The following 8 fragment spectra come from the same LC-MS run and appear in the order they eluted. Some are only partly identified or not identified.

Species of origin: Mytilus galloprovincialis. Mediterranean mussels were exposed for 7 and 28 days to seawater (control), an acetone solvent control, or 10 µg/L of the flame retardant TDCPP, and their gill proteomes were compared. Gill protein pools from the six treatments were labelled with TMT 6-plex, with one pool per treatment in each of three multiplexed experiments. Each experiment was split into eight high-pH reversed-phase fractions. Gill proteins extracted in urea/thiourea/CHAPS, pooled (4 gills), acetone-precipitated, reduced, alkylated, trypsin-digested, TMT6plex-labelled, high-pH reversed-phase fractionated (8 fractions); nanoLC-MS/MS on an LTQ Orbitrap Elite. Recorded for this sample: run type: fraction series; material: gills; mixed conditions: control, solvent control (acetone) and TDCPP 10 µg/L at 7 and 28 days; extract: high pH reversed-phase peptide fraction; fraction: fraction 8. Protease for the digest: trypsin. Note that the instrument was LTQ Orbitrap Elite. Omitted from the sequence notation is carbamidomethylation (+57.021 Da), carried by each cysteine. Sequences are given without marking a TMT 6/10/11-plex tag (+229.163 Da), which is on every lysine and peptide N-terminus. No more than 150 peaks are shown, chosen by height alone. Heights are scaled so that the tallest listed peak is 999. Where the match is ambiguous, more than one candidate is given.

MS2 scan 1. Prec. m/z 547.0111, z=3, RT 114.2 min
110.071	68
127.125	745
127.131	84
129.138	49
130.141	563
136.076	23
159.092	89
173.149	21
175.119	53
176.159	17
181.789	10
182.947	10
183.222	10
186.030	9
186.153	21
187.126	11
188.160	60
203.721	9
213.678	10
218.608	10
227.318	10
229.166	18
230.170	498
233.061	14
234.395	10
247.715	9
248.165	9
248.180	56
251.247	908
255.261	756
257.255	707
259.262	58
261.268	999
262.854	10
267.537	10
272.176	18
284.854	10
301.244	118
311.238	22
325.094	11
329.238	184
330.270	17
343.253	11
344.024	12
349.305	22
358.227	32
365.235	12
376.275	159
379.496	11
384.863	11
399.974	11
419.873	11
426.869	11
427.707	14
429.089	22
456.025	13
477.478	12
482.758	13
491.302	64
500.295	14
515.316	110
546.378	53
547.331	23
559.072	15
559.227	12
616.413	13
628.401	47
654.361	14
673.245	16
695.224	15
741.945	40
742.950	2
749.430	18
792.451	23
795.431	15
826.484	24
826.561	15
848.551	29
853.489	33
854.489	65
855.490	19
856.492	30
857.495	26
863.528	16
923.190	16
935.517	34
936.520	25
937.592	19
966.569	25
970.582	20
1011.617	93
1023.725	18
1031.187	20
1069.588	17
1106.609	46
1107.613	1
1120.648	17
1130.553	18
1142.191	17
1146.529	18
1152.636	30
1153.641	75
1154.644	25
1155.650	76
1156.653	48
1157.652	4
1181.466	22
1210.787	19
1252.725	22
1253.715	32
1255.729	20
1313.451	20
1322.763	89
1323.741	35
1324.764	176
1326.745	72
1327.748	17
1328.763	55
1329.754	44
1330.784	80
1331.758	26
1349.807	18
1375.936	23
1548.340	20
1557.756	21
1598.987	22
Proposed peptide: VWLYKDK
Chance of being right: 90%
Runners-up: -
Modifications: only the fixed ones
Formula: C71[13C]12H130N13[15N]3O17
Precursor error: +0.1 ppm
Protein's organism: Mytilus galloprovincialis
Fragment assignments:
tag reporter	127.125
tag reporter	130.141
whole tag	230.170
b1+	329.238
y1+	376.275
a1+	301.244
b2+	515.316
y4+	1011.617
imm. W	159.092
tag reporter	127.131
y2+	491.302
tag reporter	129.138
b3+	628.401
y3+	848.551
imm. Y	136.076

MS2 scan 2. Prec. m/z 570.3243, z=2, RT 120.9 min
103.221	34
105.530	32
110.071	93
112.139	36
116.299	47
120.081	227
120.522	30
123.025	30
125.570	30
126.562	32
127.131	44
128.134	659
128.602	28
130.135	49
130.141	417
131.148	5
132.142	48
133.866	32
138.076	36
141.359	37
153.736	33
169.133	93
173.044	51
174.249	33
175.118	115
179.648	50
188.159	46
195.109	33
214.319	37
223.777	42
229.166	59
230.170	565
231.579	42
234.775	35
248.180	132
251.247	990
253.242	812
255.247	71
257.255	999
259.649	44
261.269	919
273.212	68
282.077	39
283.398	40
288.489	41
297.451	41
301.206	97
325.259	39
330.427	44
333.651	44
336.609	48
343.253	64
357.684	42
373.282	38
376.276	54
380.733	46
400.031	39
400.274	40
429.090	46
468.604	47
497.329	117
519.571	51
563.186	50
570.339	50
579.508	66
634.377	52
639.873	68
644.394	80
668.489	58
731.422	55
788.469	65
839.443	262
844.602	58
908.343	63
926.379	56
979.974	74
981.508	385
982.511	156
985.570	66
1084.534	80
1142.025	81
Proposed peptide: APVFSFSR
Chance of being right: 90%
Runners-up: -
Modifications: only the fixed ones
Formula: C51[13C]4H83N12[15N]O13
Precursor error: +0.2 ppm
Protein's organism: Mytilus galloprovincialis
Fragment assignments:
tag reporter	128.134
whole tag	230.170
tag reporter	130.141
y7+	839.443
imm. F	120.081
b3+	497.329
y1+	175.118
b1+	301.206
b4+	644.394
a1+	273.212
b5+	731.422
tag reporter	130.135
tag reporter	127.131
tag reporter	131.148

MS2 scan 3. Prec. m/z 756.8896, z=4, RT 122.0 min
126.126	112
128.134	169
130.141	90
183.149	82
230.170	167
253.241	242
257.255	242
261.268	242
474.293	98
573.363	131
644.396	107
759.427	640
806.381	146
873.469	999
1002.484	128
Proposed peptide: MIVADNPIIPNNAEFHGRPMTSSGAR
Chance of being right: 60%
Runners-up: -
Fragment assignments:
b6+	873.469
b5+	759.427
tag reporter	128.134
whole tag	230.170
y8+	806.381
b3+	573.363
y10-NH3+	1002.484
tag reporter	126.126
b4+	644.396
b2+	474.293
tag reporter	130.141

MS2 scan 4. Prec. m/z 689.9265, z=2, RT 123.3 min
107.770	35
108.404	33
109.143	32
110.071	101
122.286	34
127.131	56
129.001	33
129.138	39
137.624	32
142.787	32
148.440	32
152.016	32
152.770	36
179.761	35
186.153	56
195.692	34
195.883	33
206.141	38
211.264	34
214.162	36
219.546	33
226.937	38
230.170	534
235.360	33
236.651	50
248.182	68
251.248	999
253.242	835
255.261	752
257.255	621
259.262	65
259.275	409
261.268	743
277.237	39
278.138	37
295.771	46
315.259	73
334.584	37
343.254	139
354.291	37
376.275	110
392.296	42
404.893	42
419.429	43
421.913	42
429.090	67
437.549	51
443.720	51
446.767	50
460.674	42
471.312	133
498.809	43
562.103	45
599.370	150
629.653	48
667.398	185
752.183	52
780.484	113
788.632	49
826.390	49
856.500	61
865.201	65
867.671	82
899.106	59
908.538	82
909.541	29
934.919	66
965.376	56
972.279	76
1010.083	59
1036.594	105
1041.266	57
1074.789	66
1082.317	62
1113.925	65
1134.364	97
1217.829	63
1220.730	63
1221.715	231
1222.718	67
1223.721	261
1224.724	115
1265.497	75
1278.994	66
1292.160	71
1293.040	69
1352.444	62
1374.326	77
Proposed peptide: LQQIGSFK
Chance of being right: 90%
Runners-up: -
Modifications: only the fixed ones
Formula: C58[13C]8H109N13[15N]2O16
Precursor error: -0.1 ppm
Protein's organism: Mytilus galloprovincialis
Fragment assignments:
whole tag	230.170
y4+	667.398
b3+	599.370
b1+	343.254
b2+	471.312
y5+	780.484
y1+	376.275
y7+	1036.594
y6+	908.538
a1+	315.259
b6+	856.500
tag reporter	127.131
tag reporter	129.138
y6+ iso1	909.541

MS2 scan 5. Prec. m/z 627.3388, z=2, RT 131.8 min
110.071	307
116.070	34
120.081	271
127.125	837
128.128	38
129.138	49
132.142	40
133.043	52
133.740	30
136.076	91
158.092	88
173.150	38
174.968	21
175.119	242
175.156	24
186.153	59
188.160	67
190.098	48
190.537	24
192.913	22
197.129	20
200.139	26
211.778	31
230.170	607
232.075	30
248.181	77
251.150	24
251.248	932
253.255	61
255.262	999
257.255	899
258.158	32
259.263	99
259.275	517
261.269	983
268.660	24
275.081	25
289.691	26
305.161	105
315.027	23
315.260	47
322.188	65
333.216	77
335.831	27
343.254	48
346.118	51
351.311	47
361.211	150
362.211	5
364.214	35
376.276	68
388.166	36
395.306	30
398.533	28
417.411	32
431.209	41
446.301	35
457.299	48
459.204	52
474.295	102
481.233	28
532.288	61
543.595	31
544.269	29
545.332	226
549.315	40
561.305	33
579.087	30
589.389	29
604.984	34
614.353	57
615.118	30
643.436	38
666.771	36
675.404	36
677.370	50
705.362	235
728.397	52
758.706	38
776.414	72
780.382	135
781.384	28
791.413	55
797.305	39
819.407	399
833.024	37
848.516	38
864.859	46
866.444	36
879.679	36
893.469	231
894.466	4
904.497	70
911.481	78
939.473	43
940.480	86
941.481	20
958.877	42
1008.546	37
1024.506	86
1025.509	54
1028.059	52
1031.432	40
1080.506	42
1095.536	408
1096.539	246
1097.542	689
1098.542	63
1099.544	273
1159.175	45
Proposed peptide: MIACNIFR
Chance of being right: 99%
Runners-up: -
Modifications: only the fixed ones
Formula: C52[13C]4H93N14[15N]O13S2
Precursor error: +0.6 ppm
Protein's organism: Mytilus galloprovincialis
Fragment assignments:
tag reporter	127.125
whole tag	230.170
b5+	819.407
imm. F	120.081
y1+	175.119
b4+	705.362
y7+	893.469
b3+	545.332
b1+	361.211
y6+	780.382
y2-NH3+	305.161
b2+	474.295
y1-NH3+	158.092
a1+	333.216
y2+	322.188
y4-NH3+	532.288
a5+	791.413
internal IACN	459.204
imm. C(cam)	133.043
internal ACN	346.118
a4+	677.370
tag reporter	129.138
y4+	549.315
tag reporter	128.128
internal CNI	388.166
a2+	446.301
y6+ iso1	781.384
b1+ iso1	362.211
y7+ iso1	894.466

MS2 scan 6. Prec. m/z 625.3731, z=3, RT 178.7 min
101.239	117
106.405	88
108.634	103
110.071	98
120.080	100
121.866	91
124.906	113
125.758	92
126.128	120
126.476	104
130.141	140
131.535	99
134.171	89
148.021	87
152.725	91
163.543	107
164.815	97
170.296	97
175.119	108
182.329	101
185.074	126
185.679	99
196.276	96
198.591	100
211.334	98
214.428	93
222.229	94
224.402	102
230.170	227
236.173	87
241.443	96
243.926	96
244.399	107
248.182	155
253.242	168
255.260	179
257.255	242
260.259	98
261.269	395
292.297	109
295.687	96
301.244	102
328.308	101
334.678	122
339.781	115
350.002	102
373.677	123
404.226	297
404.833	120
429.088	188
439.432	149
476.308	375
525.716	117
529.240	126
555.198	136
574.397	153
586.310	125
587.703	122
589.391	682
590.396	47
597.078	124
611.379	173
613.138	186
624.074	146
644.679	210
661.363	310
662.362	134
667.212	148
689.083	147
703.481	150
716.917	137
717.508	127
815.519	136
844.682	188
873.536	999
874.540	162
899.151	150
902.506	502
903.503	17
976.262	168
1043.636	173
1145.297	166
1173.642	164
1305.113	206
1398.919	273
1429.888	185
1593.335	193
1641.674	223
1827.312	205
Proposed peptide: VFIIGGGVAGLSAVGTAR
Chance of being right: 90%
Runners-up: -
Modifications: only the fixed ones
Formula: C82[13C]4H145N22[15N]O23
Precursor error: -0.7 ppm
Protein's organism: Mytilus galloprovincialis
Fragment assignments:
b7+	873.536
b3+	589.391
y10+	902.506
b2+	476.308
y7+	661.363
y4+	404.226
whole tag	230.170
b9+	1043.636
b7+ iso1	874.540
tag reporter	130.141
y7+ iso1	662.362
tag reporter	126.128
y1+	175.119
a1+	301.244
imm. F	120.080
b3+ iso1	590.396
y10+ iso1	903.503

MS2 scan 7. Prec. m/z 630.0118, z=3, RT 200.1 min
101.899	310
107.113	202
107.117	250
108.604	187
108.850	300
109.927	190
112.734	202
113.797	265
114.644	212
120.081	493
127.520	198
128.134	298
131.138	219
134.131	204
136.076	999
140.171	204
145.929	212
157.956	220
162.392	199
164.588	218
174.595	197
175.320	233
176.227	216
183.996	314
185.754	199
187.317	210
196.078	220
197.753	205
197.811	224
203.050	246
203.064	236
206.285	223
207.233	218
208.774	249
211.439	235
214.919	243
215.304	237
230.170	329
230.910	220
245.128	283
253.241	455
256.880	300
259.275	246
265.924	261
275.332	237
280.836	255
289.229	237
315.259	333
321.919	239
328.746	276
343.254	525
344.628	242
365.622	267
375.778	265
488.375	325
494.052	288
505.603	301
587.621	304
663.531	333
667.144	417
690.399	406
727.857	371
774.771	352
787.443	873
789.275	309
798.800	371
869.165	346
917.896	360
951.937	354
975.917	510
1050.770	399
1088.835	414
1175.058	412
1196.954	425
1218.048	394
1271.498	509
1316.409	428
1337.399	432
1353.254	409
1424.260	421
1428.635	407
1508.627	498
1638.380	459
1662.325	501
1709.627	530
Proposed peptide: IPSYTYFPFTLGPR
Chance of being right: 60%
Runners-up: -
Fragment assignments:
imm. Y	136.076
y7+	787.443
b1+	343.254
imm. F	120.081
b4+	690.399
a1+	315.259
whole tag	230.170
tag reporter	128.134
tag reporter	131.138

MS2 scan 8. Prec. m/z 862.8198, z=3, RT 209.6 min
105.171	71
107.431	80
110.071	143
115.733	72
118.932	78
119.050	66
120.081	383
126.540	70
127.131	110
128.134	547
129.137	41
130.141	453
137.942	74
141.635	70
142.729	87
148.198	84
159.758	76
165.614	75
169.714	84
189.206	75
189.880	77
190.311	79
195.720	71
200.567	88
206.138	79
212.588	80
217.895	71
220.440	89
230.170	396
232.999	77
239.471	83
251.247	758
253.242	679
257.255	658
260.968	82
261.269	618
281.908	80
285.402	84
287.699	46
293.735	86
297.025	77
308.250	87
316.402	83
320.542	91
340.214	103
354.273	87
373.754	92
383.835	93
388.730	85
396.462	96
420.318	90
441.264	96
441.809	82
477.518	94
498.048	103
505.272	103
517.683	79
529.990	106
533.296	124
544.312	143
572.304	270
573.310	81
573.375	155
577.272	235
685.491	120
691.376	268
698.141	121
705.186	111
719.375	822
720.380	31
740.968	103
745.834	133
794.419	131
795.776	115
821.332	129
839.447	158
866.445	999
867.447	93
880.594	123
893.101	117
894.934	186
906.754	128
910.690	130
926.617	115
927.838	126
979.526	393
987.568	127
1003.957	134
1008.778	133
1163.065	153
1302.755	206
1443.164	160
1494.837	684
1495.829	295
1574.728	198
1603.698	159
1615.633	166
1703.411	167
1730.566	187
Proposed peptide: GPGMFFILPCLDEFKK
Chance of being right: 90%
Runners-up: -
Modifications: only the fixed ones
Formula: C114[13C]12H195N22[15N]3O28S2
Precursor error: +0.7 ppm
Protein's organism: Mytilus galloprovincialis
Fragment assignments:
b6+	866.445
b5+	719.375
y8+	1494.837
tag reporter	128.134
tag reporter	130.141
whole tag	230.170
b7+	979.526
imm. F	120.081
y8+ iso1	1495.829
b4+	572.304
a5+	691.376
a4+	544.312
y3+	880.594
tag reporter	127.131
b3+	441.264
b6+ iso1	867.447
b4+ iso1	573.310
tag reporter	129.137
b5+ iso1	720.380